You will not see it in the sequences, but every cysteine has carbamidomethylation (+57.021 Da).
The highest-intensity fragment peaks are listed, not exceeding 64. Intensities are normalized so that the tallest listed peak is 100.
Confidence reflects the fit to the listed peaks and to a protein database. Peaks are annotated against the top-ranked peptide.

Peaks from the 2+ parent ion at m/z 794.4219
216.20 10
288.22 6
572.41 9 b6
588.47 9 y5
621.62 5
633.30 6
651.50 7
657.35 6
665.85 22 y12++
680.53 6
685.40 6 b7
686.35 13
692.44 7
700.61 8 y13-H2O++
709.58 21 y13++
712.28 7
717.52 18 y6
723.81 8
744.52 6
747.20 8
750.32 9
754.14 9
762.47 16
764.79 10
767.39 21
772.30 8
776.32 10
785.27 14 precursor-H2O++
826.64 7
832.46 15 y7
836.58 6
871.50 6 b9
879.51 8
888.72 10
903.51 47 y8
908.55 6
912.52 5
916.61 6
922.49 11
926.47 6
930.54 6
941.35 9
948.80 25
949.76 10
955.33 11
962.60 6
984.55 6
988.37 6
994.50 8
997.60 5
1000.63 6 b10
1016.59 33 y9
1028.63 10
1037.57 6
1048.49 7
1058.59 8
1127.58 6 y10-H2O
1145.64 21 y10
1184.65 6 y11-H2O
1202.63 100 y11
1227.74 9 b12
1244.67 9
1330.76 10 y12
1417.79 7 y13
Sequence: GLSKGEIADELNVSR
Estimated probability: 0.99
Next best: nothing close
Modifications: none
Precursor error: +1.8 ppm
Cleavages seen: 10 of 14
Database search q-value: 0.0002
Precursor neutral mass: 1586.829 Da
Residues whose order the peaks leave open: G1-L2, L11-N12, V13-R15

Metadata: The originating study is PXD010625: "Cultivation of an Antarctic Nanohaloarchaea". Sample details: run type: fraction series; organism: Candidatus Nanohaloarchaeum antarcticus with Halorubrum lacusprofundi (enrichment co-culture); material: cells (whole cell protein extract); extract: SDS-PAGE gel slice, in-gel trypsin digest; fraction: gel slice below 52 kDa. The digesting enzyme was trypsin. Mass spectrometer: Orbitrap Fusion Lumos. MS2 resolution: low (0.5 m/z tolerance).